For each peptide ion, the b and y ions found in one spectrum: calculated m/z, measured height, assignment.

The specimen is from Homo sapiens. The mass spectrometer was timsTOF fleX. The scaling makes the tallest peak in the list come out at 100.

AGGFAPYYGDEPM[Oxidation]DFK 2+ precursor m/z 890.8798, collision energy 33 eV
333.156 58 b4
404.193 56 b5
501.246 30 b6
653.296 27 y5
664.309 38 b7
782.339 100 y6
827.372 35 b8
884.394 15 b9
897.366 39 y7
954.387 32 y8
1117.451 28 y9
1377.567 25 y11

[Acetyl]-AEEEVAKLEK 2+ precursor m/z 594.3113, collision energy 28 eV
372.140 45 b3
389.239 60 y3
501.183 100 b4
517.334 45 y4
588.372 42 y5
600.251 59 b5
671.288 33 b6
687.440 27 y6
816.483 58 y7
912.467 29 b8
945.525 41 y8
1041.510 38 b9
1074.568 21 y9

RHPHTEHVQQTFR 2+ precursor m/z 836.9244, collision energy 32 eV
294.167 100 b2
322.187 8 y2
778.421 54 y6
915.480 69 y7
1044.522 57 y8

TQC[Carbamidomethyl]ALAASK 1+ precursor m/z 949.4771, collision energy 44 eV
376.219 100 y4
390.144 44 b3
489.303 89 y5
574.265 74 b5
645.302 51 b6
716.340 98 b7
720.371 73 y7
803.372 40 b8
848.429 28 y8

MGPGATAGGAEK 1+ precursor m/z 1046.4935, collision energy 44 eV
461.235 77 y5
633.320 70 y7
704.357 34 y8
761.379 95 y9
771.345 58 b10
858.432 24 y10
900.388 100 b11
915.453 40 y11

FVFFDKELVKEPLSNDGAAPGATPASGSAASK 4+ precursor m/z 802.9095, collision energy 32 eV
388.201 100 y9^2+
520.273 59 y6
551.280 65 y13^2+
563.303 61 b9^2+
691.871 31 b11^2+
775.394 36 y9
876.442 20 y10
913.445 38 b7
1026.530 61 b8
1054.539 48 b19^2+
1101.553 48 y13
1167.094 33 b22^2+
1217.618 37 b23^2+

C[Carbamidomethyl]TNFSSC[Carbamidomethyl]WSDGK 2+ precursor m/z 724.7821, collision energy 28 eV
319.161 63 y3
376.129 42 b3
523.197 43 b4
592.273 100 y5
610.229 27 b5
752.303 17 y6
839.335 46 y7
926.367 46 y8
1073.436 37 y9
1187.479 46 y10
1288.526 40 y11

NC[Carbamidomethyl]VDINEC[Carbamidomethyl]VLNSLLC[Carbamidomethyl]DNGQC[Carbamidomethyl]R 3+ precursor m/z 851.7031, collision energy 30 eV
335.150 72 y2
374.149 100 b3
511.711 54 y8^2+
520.230 50 y4
602.260 21 b5
634.273 24 y5
749.299 44 y6
845.346 60 b7
909.330 48 y7
1005.376 44 b8
1022.414 69 y8
1104.445 46 b9
1135.498 49 y9
1140.014 88 y19^2+
1217.529 8 b10

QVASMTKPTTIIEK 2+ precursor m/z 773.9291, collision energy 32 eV
618.292 85 b6
746.387 72 b7
801.472 62 y7
929.567 100 y8
1030.614 67 y9
1045.535 100 b10

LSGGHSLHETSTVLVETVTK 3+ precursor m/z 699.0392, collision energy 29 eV
448.277 31 y4
510.249 27 b10^2+
539.257 22 b6
553.765 38 b11^2+
577.319 23 y5
604.289 30 b12^2+
652.341 34 b7
653.823 58 b13^2+
653.859 45 y12^2+
676.388 72 y6
710.365 34 b14^2+
722.388 23 y13^2+
759.899 28 b15^2+
778.930 36 y14^2+
789.400 23 b8
789.472 100 y7
824.420 37 b16^2+
874.944 31 b17^2+
888.540 28 y8
890.976 33 y16^2+
919.486 35 y17^2+
947.997 26 y18^2+
989.588 10 y9
991.513 40 y19^2+
1076.620 18 y10
1106.522 28 b11
1177.667 11 y11
1207.570 24 b12
1306.639 12 b13
1306.710 4 y12